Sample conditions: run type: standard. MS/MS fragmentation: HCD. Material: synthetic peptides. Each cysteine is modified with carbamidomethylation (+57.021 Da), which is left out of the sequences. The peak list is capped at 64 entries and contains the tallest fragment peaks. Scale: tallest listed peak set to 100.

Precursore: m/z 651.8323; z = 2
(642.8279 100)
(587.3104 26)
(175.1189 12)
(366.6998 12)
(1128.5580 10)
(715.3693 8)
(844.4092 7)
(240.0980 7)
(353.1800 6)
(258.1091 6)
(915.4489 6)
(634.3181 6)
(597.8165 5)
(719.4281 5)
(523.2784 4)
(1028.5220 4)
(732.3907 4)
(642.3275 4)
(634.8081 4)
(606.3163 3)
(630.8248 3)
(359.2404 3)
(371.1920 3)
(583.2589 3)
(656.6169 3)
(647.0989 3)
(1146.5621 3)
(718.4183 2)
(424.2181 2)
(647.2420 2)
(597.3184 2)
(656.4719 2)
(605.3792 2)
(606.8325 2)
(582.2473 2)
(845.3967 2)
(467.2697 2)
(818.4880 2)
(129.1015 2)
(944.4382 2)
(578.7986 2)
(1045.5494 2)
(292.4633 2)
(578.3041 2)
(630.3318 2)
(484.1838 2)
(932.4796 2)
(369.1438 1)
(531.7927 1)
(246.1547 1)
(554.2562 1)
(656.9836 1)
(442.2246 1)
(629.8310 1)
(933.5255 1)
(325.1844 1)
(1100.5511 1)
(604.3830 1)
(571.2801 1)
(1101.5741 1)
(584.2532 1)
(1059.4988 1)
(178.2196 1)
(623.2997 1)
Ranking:
1. EQLAEGCRLAR: 99%
Mods: only the fixed ones
Chemical formula: C52H91N19O18S
Theoretical neutral mass: 1301.6510 Da
Intensity explained: 74%
Observed mass: 1301.650 Da
Interpreted peaks: 175.1189 [y1] | 240.0980 [b2-H2O] | 246.1547 [y2] | 258.1091 [b2] | 353.1800 [b3-H2O] | 359.2404 [y3] | 366.6998 [y6^2] | 371.1920 [b3] | 424.2181 [b4-H2O] | 442.2246 [b4] | 523.2784 [y9^2] | 554.2562 [b5-NH3] | 571.2801 [b5] | 578.3041 [y10-H2O^2] | 578.7986 [y10-NH3^2] | 587.3104 [y10^2] | 642.8279 [parent-H2O^2] | 715.3693 [y6-NH3] | 732.3907 [y6] | 844.4092 [y7-NH3] | 915.4489 [y8-NH3] | 932.4796 [y8] | 944.4382 [b8] | 1028.5220 [y9-NH3] | 1045.5494 [y9] | 1100.5511 [a10] | 1128.5580 [b10]